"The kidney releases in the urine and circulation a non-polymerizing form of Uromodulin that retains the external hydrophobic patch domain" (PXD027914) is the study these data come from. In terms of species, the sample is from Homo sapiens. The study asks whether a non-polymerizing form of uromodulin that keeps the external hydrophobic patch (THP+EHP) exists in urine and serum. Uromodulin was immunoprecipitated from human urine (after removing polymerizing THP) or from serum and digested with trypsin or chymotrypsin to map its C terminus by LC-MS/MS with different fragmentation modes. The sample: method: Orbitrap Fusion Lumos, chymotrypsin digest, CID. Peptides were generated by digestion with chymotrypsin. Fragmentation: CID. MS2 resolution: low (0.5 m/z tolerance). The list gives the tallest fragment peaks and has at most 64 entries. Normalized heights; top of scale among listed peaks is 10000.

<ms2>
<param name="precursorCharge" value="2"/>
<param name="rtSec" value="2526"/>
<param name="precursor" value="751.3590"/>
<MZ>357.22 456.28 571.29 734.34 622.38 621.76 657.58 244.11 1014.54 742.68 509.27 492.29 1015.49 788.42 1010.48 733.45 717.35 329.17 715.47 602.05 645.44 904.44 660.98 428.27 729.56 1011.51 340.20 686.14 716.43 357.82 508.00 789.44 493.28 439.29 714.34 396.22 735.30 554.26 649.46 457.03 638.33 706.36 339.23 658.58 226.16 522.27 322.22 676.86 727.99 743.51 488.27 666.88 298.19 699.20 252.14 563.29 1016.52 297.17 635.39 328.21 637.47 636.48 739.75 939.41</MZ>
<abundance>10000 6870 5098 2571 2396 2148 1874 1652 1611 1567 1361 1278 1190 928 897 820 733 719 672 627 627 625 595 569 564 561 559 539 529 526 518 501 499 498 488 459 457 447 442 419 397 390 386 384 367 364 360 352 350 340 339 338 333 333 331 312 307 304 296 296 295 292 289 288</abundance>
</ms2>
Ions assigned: 492.29 (y4); 563.29 (y5 +A); 788.42 (y7 +PQ); 1014.54 (y9 +PE); 621.76 (y11 2+ +PM); 657.58 (y12 2+ +A); 357.22 (b4); 488.27 (b5 +M); 714.34 (b7 +PE); 939.41 (b9 +PQ); 1010.48 (b10 +A); 339.23 (b4-H2O); 329.17 (a4); 742.68 (precursor-H2O 2+); 493.28 (y4 isotope); 789.44 (y7 isotope); 1011.51 (b10 isotope); 1015.49 (y9 isotope)
Peptide: TSAPMPEPQAPGRY, probability 99%
Modifications: none; Precursor mass error: +0.2 ppm; Bond coverage: 7 of 13; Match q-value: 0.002; Specificity: one end was not made by the enzyme; Order taken from the database: T1-S2, P6-E7, P8-Q9, P11-Y14